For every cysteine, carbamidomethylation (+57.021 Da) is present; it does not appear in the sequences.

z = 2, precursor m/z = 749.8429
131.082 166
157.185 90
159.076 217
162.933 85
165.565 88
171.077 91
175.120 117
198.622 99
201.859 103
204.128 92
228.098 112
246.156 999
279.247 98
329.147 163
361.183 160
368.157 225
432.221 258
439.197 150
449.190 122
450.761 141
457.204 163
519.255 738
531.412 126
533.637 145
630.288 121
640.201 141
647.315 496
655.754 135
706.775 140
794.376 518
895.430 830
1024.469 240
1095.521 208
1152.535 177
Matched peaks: 131.082 is a2; 159.076 is b2; 175.120 is y1; 228.098 is b3-H2O; 246.156 is y2; 329.147 is b4-H2O; 361.183 is y3; 432.221 is y4; 457.204 is b6-H2O; 519.255 is y5; 630.288 is y6-NH3; 647.315 is y6; 794.376 is y7; 895.430 is y8; 1024.469 is y9; 1095.521 is y10; 1152.535 is y11
Top hit: SASTGAQ(deam)TFQSADAR
Reliability: almost certain, 99%
Next best: -
PTMs: deamidation on Q7; Matched intensity: 73%; Bonds covered: 12 of 14; Protein: Sodium- and chloride-dependent glycine transporter 2 (SLC6A5, Q9Y345); Observed mass: 1497.671 Da

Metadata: The sample is from Homo sapiens. The protease used was trypsin. These are HCD spectra.